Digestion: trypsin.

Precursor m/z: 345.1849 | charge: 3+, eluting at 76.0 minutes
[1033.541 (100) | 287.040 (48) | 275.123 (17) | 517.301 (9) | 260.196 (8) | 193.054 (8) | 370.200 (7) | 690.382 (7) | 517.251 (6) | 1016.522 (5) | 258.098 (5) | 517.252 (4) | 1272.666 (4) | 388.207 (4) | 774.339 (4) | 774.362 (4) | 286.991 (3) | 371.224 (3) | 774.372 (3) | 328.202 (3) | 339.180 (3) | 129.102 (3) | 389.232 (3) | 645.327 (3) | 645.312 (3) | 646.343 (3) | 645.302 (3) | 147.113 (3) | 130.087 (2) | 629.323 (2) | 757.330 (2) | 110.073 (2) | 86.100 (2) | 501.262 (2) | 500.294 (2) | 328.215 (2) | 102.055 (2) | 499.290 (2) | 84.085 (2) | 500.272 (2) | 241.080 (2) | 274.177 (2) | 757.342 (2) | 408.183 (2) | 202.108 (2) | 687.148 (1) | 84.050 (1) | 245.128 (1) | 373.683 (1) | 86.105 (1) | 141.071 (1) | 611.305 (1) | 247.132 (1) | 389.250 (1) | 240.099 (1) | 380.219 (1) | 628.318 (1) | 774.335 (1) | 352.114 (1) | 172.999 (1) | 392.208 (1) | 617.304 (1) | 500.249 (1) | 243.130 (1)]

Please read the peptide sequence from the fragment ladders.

Converting the precursor at m/z 345.1849 (3+) to neutral mass gives 1032.533 Da.

y fragments, read from the C-terminus, starting with one water and one proton (19.018):
y1 147.113: +128.095 = K
y2 260.196: +113.083 = L/I
y3 389.232: +129.036 = E
y4 517.301: +128.069 = Q
y5 646.343: +129.042 = E
From the end of the y ladder to the whole peptide (MH+): 387.20 = a gap, left open

The b ions, taken from the N-terminus, build up from a proton (1.007):
b2 275.123: +274.116 = a mass that would fit H + H
b3 388.207: +113.084 = L/I
b4 517.252: +129.045 = E
b5 645.312: +128.060 = Q
b6 774.362: +129.050 = E
Whole peptide (MH+, less water) minus the last b ion: 241.17 = tentatively K + L/I, order unknown

These singly charged ions give only part of the sequence: {274.116}LEQELK. Each L may be isoleucine.

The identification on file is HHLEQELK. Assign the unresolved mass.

274.116: HH, 274.118 by calculation
Peptide mass: 1032.535 Da (calculated).

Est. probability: 0.99
Ions assigned: E immonium 102.055; H immonium 110.073; y1-H2O 129.102; y1-NH3 130.087; y1 147.113; a2 247.132; y2 260.196; b2 275.123; parent-H2O+++ 339.180; b3-H2O 370.200; y3-H2O 371.224; y6++ 380.219; b3 388.207; y3 389.232; y4-H2O 499.290; y4-NH3 500.272; b4 517.252; y4 517.301; y5-H2O 628.318; y5-NH3 629.323; b5 645.312; y5 646.343; b6-NH3 757.330; b6 774.362; parent 1033.541